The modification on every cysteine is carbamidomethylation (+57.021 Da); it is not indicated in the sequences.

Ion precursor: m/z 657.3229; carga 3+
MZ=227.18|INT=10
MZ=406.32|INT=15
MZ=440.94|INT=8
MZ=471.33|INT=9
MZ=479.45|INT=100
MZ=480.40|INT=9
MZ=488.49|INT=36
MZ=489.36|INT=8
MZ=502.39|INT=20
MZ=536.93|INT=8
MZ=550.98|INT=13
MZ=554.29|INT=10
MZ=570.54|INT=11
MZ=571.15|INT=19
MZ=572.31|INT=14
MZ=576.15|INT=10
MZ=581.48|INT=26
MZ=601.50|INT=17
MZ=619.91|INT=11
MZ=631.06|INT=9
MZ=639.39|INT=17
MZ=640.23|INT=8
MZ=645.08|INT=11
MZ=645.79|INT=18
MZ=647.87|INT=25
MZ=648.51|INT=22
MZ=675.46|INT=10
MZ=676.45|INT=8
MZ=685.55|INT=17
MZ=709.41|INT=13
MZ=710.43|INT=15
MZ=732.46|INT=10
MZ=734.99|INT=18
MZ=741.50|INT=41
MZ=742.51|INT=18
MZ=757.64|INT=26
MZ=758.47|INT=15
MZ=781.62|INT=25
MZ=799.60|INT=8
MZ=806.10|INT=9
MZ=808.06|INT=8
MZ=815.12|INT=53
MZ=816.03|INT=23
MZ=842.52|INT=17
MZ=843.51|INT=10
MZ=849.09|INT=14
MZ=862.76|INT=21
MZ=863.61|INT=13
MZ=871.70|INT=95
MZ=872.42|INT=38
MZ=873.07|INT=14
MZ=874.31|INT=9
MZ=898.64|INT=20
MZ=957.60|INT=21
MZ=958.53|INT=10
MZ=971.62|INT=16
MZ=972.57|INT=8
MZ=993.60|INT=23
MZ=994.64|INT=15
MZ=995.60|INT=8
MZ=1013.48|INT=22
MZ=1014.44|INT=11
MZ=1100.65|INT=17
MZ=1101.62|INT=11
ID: APAADAAAATSDPQMVEVVR
Reliability: fairly high
Chemical formula: C82H136N24O30S; Monoisotopic mass: 1968.9575 Da; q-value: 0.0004; Protein match: Uncharacterized protein (CHLRE_02g111800v5, A0A2K3E312); Location: 323-342; Protein's organism: Chlamydomonas reinhardtii
Marked peaks: 479.45: y8^2 | 1013.48: b12 | 957.60: y8 | 898.64: b19^2 or b11 | 502.39: y4 | 734.99: b16^2 | 685.55: b15^2 | 842.52: y7-18 | 639.39: b8 | 601.50: y5 | 710.43: b9 | 406.32: b10^2 | 849.09: b18^2 | 619.91: b14^2 | 1014.44: b12+i | 732.46: y6 | 958.53: y8+i | 631.06: y11^2 | 440.94: b11-18^2 | 799.60: b17^2 | 640.23: b8+i | 536.93: y9^2

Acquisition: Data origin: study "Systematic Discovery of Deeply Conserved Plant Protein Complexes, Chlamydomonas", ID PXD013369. Species sampled: Chlamydomonas reinhardtii. The sample: run type: fraction series; strain: UTEX 2337 (cell wall-less); material: whole cells; extract: nuclear extract (CelLytic PN kit); method: size exclusion fractionation (BioSep-SEC-s4000), Orbitrap Fusion; fraction: 34. Digested with trypsin. Expect fragment mass errors of up to 0.5 m/z.